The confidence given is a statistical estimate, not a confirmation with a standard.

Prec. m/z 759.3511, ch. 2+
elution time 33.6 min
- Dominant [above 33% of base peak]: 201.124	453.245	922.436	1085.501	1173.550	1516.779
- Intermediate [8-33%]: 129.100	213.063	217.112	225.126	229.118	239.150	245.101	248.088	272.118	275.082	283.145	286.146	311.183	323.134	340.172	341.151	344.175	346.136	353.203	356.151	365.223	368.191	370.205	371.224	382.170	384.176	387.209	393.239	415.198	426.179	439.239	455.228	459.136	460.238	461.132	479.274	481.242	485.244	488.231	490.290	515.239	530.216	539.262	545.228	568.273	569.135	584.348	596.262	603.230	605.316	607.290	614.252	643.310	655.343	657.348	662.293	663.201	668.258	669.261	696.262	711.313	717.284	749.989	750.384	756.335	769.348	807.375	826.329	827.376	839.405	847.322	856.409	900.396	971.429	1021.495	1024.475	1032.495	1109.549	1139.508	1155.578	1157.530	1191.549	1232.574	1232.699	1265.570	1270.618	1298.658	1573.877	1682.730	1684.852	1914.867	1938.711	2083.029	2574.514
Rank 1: GDLFYDCVDTEIK - 99%
PTMs: none
Formula: C67H100N14O24S
Monoisotopic mass: 1516.6756 Da
Matched intensity: 15%
Cleavages seen: 6 of 12
Source protein: Secernin-1 (SCRN1, Q12765)
Location: 399-411
Organism: Homo sapiens
Order taken from the database: G1-L3, C7-V8, T10-K13
Peak annotations: 286.146 (b3), 415.198 (b4-H2O), 490.290 (y4), 605.316 (y5), 711.313 (b6), 922.436 (y8), 1085.501 (y9), 1232.574 (y10)

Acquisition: The origin of the sample is Homo sapiens. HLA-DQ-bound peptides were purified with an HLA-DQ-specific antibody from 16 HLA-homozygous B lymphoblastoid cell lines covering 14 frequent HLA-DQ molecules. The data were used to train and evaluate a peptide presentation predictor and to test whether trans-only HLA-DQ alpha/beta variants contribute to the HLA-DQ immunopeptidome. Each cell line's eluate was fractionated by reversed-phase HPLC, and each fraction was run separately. The analysis was done without digesting the sample with a protease. The instrument was TripleTOF 5600.